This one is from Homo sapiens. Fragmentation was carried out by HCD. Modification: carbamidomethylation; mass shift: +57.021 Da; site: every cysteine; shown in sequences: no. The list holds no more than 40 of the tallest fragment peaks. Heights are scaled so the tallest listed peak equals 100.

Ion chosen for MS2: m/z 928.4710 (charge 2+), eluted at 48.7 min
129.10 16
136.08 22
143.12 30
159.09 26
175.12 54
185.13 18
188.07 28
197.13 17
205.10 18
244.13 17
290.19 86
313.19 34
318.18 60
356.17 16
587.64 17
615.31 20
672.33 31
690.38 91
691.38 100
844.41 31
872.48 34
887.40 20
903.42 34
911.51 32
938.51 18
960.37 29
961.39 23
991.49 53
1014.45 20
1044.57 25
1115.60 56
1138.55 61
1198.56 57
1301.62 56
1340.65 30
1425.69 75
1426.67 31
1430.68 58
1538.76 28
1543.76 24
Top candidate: ALQLEYFFTAGPDEVR (confidence 90%)
Formula: C86H126N20O26
Precursor error: +6.6 ppm
Cleavages seen: 10 of 15
Source protein: Obg-like ATPase 1 (OLA1, Q9NTK5)
Protein positions: 302-317
Neutral mass: 1854.927 Da
Peak identities:
ion	m/z
y10	1138.55
y12	1430.68
y11	1301.62
y1	175.12
y9	991.49
b3	313.19
y6	672.33
y8	844.41
y13	1543.76
imm. Y	136.08
y5	615.31
b2	185.13